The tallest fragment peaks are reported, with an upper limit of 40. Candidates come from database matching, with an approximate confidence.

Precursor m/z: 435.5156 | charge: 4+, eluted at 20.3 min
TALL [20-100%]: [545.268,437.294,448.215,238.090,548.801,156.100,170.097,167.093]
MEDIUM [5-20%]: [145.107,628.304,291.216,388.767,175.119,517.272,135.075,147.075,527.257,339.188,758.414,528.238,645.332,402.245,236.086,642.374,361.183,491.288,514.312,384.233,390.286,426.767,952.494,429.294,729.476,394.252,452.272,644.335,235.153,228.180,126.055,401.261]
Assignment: [iTRAQ4plex]-VNVGAGSHPNK[iTRAQ4plex]VK[iTRAQ4plex]
How sure: 99%
Molecular formula: C68[13C]9H131N22[15N]3O20; Precursor error: +6.8 ppm; Share of listed intensity explained: 19%; Bonds covered: 6 of 12; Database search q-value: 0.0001; Protein: Filamin-A (FLNA, P21333); Position in protein: 761-773
Ions assigned:
  291.216 y1
  390.286 y2
  388.767 y4^2
  437.294 y5^2
  514.312 b4
  642.374 b6
  429.294 a3

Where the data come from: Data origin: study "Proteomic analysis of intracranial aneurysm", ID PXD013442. The sample under study is from Homo sapiens. Recorded for this sample: material: brain vessel tissue; groups in itraq mix: control and three intracranial aneurysm subgroups (pooled). Proteolysis was carried out with trypsin. Note that the data were acquired on LTQ Orbitrap with HCD fragmentation.